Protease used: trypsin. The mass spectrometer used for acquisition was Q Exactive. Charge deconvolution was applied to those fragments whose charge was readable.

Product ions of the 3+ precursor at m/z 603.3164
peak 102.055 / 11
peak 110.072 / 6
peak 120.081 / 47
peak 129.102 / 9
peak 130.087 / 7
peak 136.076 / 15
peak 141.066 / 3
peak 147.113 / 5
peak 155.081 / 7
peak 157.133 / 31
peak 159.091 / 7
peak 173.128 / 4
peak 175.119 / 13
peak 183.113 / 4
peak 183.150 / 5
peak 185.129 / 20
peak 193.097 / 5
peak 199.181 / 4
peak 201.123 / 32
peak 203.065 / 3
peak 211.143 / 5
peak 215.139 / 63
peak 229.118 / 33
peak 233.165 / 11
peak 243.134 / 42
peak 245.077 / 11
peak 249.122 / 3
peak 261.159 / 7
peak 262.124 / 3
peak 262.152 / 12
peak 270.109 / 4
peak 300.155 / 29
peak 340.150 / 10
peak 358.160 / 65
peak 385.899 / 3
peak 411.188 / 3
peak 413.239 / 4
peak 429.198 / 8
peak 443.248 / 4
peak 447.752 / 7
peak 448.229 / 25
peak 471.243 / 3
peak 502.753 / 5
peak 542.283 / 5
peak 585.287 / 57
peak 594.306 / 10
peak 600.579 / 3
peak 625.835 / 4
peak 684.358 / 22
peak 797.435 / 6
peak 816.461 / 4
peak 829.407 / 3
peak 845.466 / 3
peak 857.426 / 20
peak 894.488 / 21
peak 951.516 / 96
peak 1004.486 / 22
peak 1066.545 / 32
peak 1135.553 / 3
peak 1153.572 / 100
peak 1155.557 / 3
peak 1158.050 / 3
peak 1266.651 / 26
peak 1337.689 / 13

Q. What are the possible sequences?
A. LEDLAISDGPLVHWSR, probability 99%

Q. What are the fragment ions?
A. imm(E) 102.055 | imm(H) 110.072 | internal GP 155.081 | internal LA-CO 157.133 | imm(W) 159.091 | internal IS-CO 173.128 | y1 175.119 | internal IS-H2O 183.113 | internal PL-CO 183.150 | internal LA 185.129 | internal IS 201.123 | internal SD 203.065 | internal PL 211.143 | a2 215.139 | internal DL 229.118 | b2 243.134 | internal ED 245.077 | y2 262.152 | internal DGP 270.109 | internal DLA 300.155 | b3-H2O 340.150 | b3 358.160 | internal DLAI 413.239 | internal EDLA 429.198 | a4 443.248 | y7 2+ 447.752 | y3 448.229 | b4 471.243 | b5 542.283 | y4 585.287 | y5 684.358 | y6 797.435 | b8 857.426 | y7 894.488 | y8 951.516 | y9 1066.545 | y10-H2O 1135.553 | y10 1153.572 | y11 1266.651 | y12 1337.689

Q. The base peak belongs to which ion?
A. The ion y10 gives the peak at m/z 1153.572; it corresponds to the last 10 residues (SDGPLVHWSR), charge 1+.

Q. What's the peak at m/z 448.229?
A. The signal at m/z 448.229 is annotated y3: the last 3 residues (WSR), charge 1+.

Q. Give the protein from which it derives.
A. Alpha-2 macroglobulin-like protein (a2m2e, B8QSI4), residues 1150 to 1165.

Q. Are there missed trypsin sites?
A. None.